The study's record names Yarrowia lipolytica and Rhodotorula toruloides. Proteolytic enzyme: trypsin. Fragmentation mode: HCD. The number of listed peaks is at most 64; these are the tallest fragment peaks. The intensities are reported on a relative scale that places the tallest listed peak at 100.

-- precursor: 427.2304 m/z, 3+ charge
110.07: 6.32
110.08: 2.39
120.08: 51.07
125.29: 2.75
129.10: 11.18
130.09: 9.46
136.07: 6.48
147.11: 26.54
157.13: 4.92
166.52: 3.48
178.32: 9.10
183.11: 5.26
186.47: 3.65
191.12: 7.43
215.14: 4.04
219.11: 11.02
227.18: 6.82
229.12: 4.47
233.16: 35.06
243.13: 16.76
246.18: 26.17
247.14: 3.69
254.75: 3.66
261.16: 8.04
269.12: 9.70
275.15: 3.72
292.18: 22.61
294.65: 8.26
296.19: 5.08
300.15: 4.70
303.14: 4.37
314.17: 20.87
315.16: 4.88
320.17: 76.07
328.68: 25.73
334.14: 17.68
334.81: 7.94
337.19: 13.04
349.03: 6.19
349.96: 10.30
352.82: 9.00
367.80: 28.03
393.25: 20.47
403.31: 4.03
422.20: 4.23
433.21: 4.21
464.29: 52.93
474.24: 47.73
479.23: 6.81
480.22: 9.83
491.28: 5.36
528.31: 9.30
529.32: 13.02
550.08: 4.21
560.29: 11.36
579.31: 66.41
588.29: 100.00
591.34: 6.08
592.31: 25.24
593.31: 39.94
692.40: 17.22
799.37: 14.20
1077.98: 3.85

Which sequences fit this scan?
RYPGNLDAFVK - 0.99

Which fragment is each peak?
m/z 147.11: y1+
m/z 246.18: y2+
m/z 393.25: y3+
m/z 464.29: y4+
m/z 579.31: y5+
m/z 692.40: y6+
m/z 320.17: b2+
m/z 474.24: b4+
m/z 588.29: b5+
m/z 294.65: b5++
m/z 129.10: y1-H2O+
m/z 130.09: y1-NH3+
m/z 303.14: b2-NH3+
m/z 799.37: b7-NH3+
m/z 292.18: a2+
m/z 560.29: a5+
m/z 191.12: int. AF-CO
m/z 219.11: int. AF
m/z 229.12: int. LD
m/z 247.14: int. FV
m/z 269.12: int. PGN
m/z 300.15: int. LDA
m/z 334.14: int. DAF
m/z 433.21: int. DAFV
m/z 120.08: imm(F)
m/z 136.07: imm(Y)

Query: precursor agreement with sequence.
Calculated m/z 427.2313 implies an error of -2.1 ppm.

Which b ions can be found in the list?
b2, b4 and b5.

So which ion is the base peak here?
m/z 588.29: b5+, the first 5 residues (RYPGN), charge 1+.